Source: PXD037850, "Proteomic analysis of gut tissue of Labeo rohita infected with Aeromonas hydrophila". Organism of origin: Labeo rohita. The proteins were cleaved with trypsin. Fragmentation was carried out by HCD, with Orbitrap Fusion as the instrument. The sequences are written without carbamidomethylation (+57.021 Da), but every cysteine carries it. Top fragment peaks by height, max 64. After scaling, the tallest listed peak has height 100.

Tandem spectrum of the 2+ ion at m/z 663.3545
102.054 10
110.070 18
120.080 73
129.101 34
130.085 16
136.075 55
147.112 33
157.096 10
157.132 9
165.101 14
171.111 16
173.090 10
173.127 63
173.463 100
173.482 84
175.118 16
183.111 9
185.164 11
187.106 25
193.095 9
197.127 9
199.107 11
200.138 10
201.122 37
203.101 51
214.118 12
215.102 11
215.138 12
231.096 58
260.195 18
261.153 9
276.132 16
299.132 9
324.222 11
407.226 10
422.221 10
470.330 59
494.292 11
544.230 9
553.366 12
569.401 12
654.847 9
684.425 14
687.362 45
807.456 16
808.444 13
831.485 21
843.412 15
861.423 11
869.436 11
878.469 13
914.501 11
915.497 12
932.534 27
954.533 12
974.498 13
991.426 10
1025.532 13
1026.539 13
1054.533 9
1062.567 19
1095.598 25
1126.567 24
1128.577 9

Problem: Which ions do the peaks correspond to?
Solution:
ion	m/z
Imm-E	102.05
Imm-F	120.08
y1-H2O	129.10
y1-NH3	130.09
Imm-Y	136.08
y1	147.11
a2	203.10
b2	231.10
y2	260.20
y4	470.33
y5	569.40
y6	684.43
y7	831.49
y8	932.53
y9	1095.60

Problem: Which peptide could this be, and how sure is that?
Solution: TEYTFDVPIIK, high, 99%
Another precursor seems to contribute: TVTAM[+15.9949]DVVYALK (2+, m/z 663.85): b2 201.12, y4 494.29, y7 807.46, y9 1025.53, y10 1126.57